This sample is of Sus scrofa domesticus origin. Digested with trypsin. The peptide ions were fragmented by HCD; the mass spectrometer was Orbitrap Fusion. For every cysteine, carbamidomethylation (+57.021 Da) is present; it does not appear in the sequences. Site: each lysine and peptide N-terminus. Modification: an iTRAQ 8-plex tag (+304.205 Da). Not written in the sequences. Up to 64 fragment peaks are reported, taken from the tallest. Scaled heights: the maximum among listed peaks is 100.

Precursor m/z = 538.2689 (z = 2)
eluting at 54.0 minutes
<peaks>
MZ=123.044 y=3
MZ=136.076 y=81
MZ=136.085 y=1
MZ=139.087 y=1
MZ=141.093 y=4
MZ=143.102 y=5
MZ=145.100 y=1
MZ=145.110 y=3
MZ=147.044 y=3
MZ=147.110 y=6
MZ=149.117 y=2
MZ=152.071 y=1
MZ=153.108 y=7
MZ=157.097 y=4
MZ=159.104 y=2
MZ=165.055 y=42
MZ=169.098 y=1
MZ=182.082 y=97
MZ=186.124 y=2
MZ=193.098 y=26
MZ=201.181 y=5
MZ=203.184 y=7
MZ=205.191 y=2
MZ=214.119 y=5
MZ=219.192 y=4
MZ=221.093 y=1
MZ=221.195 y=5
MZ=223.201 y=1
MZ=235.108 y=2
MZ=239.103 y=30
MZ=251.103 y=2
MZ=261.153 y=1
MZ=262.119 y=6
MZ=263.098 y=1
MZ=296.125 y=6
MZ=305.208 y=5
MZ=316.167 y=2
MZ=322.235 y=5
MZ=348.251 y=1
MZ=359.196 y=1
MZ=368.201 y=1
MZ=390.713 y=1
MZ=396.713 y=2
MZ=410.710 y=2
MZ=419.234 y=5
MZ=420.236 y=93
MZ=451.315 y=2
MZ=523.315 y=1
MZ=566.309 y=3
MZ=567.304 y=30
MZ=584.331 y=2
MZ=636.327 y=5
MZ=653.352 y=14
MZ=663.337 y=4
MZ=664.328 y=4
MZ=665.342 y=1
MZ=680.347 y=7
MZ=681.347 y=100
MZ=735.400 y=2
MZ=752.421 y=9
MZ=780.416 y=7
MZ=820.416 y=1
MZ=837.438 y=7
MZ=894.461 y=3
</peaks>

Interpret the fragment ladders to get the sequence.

The precursor at m/z 538.2689 with charge 2+ has a neutral mass of 1074.523 Da.

With water plus a proton (19.018) as the starting point, the y ladder from the C-terminus reads:
y1 182.082: +163.064 = Y
y2 239.103: +57.021 = G
y3 296.125: +57.022 = G
From: last y ion; to: whole peptide (MH+); difference: 779.41 = a gap of unknown composition

The b ladder begins at 1.007 (a proton) and is read from the N-terminus:
b1 420.236: +419.229 = D with the terminal +304.21
b2 567.304: +147.068 = F
b3 681.347: +114.043 = N
b4 780.416: +99.069 = V
b5 837.438: +57.022 = G
b6 894.461: +57.023 = G
End of the b ladder to MH+ - H2O: 163.06 = Y

The matched peptide is DFNVGGY, calculated mass 1074.529 Da.

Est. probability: 0.98
Assignments: 136.076 is immonium Y, 157.097 is int(VG), 182.082 is y1, 186.124 is int(NV-28), 214.119 is int(NV), 221.093 is y2-18, 239.103 is y2, 262.119 is int(FN), 296.125 is y3, 420.236 is b1, 567.304 is b2, 653.352 is a3, 663.337 is b3-18, 664.328 is b3-17, 681.347 is b3, 752.421 is a4, 780.416 is b4, 820.416 is b5-17, 837.438 is b5, 894.461 is b6